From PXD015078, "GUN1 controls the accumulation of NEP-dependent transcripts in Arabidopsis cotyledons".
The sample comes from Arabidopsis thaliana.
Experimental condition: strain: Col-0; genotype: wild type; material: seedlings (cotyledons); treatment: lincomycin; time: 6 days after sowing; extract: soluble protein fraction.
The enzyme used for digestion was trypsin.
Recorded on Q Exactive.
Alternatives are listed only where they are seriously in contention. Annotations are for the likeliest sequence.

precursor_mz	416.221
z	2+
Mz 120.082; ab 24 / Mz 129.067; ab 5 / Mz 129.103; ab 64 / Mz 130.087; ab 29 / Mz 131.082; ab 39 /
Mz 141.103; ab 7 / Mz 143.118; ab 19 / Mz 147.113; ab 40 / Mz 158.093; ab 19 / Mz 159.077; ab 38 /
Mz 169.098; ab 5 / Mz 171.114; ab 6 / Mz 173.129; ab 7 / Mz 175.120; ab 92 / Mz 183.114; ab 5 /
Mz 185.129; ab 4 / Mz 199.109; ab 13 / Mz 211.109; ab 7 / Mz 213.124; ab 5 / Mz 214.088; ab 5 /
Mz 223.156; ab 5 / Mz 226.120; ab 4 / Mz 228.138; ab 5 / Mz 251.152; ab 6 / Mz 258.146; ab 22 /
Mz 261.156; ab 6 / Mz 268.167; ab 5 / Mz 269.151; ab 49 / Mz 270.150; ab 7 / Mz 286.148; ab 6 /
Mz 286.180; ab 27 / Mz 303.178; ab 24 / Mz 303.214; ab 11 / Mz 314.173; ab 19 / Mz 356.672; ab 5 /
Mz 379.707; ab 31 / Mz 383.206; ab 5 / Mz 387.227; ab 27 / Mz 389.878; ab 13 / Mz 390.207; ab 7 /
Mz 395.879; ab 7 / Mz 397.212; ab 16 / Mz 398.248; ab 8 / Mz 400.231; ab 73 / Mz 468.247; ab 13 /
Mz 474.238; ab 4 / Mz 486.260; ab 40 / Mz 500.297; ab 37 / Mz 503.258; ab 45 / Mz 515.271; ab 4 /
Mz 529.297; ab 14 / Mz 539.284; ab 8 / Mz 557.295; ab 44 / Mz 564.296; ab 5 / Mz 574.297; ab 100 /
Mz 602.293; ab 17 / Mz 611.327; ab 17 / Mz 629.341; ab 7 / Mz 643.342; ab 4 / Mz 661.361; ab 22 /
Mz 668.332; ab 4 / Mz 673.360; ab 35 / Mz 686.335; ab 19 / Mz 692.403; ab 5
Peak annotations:
  175.120 y1 +R
  303.178 y2 +Q
  503.258 y4 +AE
  574.297 y5 +A
  673.360 y6 +V
  159.077 b2 +SA
  258.146 b3 +V
  158.093 y1-NH3
  286.148 y2-NH3
  131.082 a2
Peptide matches:
  SAVAAEQR	0.98
PTMs: none; Monoisotopic mass: 830.4246 Da; Share of listed intensity explained: 33%; Bonds covered: 5 of 7; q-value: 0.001; Neutral mass: 830.427 Da